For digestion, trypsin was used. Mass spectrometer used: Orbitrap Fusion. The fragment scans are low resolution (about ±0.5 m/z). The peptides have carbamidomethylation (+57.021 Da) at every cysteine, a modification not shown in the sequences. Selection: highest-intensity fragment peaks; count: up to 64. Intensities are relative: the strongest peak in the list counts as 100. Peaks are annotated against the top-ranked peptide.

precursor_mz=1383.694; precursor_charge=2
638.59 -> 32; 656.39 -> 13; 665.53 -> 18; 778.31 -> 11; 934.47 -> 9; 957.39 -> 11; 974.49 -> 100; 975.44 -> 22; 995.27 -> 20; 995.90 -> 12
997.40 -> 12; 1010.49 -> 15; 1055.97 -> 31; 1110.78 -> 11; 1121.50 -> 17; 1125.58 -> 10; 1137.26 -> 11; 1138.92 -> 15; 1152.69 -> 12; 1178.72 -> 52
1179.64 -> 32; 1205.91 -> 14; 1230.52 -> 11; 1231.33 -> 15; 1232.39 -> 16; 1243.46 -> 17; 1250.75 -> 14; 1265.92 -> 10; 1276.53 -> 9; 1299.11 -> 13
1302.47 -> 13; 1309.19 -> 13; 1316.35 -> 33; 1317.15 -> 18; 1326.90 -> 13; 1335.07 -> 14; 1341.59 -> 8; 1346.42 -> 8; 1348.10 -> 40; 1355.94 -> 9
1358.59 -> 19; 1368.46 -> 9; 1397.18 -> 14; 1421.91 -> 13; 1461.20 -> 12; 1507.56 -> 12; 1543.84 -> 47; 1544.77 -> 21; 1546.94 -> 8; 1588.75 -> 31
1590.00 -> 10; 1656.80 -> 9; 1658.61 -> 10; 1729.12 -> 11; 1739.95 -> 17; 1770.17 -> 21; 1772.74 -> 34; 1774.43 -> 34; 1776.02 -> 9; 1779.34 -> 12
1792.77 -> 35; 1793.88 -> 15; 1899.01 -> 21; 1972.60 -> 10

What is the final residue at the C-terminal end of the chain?
R (arginine).

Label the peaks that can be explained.
y(5) = 665.53 | y(6) = 778.31 | y(8) = 974.49 | y(9) = 1121.50 | y(10) = 1178.72 | y(13) = 1543.84 | y(14) = 1656.80 | y(15) = 1770.17 | y(16) = 1899.01 | y(18)^2 = 1055.97 | b(6) = 656.39 | b(9) = 997.40 | b(10) = 1110.78 | b(14) = 1588.75 | b(16) = 1792.77 | b(6)-18 = 638.59 | y(21)^2 or b(11)-18 = 1205.91 | y(8) 13C = 975.44 | y(10) 13C = 1179.64 | y(13) 13C = 1544.77 | b(16) 13C = 1793.88

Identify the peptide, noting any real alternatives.
1. LGWTVVPDELLYSDGFPVINDFNR, confident